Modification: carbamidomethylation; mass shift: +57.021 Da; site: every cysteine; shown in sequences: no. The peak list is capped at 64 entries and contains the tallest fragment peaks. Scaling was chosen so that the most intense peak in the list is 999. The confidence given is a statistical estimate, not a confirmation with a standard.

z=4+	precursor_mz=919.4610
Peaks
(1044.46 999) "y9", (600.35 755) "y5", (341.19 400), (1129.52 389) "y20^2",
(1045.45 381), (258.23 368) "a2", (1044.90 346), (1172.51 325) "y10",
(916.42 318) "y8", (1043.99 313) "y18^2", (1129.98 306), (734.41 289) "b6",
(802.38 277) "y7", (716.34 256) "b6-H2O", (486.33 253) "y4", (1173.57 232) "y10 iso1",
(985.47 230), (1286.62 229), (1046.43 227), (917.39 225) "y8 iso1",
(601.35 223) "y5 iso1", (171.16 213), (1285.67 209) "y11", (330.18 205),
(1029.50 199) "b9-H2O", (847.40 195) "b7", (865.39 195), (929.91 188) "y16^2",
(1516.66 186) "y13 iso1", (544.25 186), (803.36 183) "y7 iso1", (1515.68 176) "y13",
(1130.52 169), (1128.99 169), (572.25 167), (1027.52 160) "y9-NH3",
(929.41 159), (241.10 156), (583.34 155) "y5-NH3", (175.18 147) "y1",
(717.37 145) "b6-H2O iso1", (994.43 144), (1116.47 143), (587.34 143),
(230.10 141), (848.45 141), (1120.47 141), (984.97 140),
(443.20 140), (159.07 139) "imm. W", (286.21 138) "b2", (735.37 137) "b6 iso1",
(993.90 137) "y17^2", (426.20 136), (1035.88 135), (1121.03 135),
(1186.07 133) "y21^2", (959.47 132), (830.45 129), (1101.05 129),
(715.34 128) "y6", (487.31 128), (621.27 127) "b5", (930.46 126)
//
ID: WVTYALIEAEELGITQENVDDLKQNSDNPTIR
Certainty: 0.99
Elemental formula: C160H252N42O57
Error: +1.0 ppm
Explained intensity: 58%
Cleavages seen: 19 of 31
Observed mass: 3673.815 Da
Residues whose order the peaks leave open: W1-V2, T3-A5, E8-E11, G13-I14, E17-V19, P29-I31

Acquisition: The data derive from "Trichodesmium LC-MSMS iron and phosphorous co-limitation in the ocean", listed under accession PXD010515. The sample was prepared from Trichodesmium erythraeum IMS101. Recorded for this sample: strain: IMS101. Proteins were cut into peptides with trypsin. Mass spectrometer: Orbitrap Fusion. Expect fragment mass errors of up to 0.5 m/z.